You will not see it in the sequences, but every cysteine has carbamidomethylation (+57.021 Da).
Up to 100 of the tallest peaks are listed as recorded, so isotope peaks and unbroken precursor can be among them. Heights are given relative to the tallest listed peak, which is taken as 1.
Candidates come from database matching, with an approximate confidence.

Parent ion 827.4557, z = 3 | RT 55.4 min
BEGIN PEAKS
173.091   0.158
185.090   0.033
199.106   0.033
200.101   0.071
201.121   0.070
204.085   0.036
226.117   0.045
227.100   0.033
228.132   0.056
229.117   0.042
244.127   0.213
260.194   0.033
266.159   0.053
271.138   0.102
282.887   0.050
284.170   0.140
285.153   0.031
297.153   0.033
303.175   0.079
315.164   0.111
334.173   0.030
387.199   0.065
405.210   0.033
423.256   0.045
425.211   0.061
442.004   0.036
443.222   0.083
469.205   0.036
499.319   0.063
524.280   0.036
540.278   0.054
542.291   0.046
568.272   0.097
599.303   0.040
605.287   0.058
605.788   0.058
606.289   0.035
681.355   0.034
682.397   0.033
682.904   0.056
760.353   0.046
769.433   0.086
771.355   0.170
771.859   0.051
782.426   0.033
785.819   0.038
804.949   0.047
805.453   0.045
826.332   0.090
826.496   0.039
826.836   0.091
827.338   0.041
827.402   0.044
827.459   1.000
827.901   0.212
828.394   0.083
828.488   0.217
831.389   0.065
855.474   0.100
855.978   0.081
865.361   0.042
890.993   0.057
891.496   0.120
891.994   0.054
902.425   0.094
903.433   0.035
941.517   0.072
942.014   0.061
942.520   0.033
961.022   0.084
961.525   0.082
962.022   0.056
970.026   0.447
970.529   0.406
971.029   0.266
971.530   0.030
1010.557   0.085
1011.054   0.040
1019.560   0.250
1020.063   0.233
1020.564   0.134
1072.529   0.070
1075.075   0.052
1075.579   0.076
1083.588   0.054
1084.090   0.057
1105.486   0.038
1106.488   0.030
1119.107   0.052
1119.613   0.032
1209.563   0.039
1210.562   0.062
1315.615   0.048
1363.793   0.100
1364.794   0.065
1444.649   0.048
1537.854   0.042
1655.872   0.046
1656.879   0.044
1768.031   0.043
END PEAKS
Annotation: 173.09 [b2+], 185.09 [SP internal], 199.11 [PT internal], 200.10 [AQ internal], 201.12 [TV internal], 226.12 [b3-H2O+], 228.13 [QV internal], 244.13 [b3+], 266.16 [y2-H2O+], 271.14 [AAQ internal], 284.17 [y2+], 285.15 [QVG internal], 297.15 [b4-H2O+], 315.16 [b4+], 425.21 [b5-H2O+], 443.22 [b5+], 524.28 [b6-H2O+], 542.29 [b6+], 682.40 [y12++], 769.43 [y14++], 804.95 [y15++], 805.45 [y15++ 13C], 855.47 [y16++], 855.98 [y16++ 13C], 890.99 [y17++], 891.50 [y17++ 13C], 891.99 [y17++ 13C2], 941.52 [y18++], 942.01 [y18++ 13C], 942.52 [y18++ 13C2], 961.02 [y19-H2O++], 961.53 [y19-H2O++ 13C], 962.02 [y19-H2O++ 13C2], 970.03 [y19++], 970.53 [y19++ 13C], 971.03 [y19++ 13C2], 971.53 [y19++ 13C3], 1010.56 [y20-H2O++], 1011.05 [y20-H2O++ 13C], 1019.56 [y20++], 1020.06 [y20++ 13C], 1020.56 [y20++ 13C2], 1075.08 [y21-NH3++], 1075.58 [y21-NH3++ 13C], 1083.59 [y21++], 1084.09 [y21++ 13C], 1119.11 [y22++], 1119.61 [y22++ 13C], 1363.79 [y12+], 1364.79 [y12+ 13C], 1537.85 [y14+]
Possible peptides:
1. TAAAQVGTATASSPTTTRPIITVHK	high
PTMs: none; Molecular formula: C106H182N32O36; Monoisotopic mass: 2479.3395 Da; Error: +2.3 ppm; Backbone bonds with an ion: 12 of 24; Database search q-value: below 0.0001; Protein match: Host cell factor 1 (hcfc1a, A0A671W569); Taxon: Sparus aurata; Order not shown by the fragments: T1-A2, P14-V23, H24-K25

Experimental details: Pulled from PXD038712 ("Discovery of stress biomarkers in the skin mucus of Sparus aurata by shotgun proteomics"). Derived from Sparus aurata. Peptides were produced with trypsin as the protease. Source instrument: Q Exactive.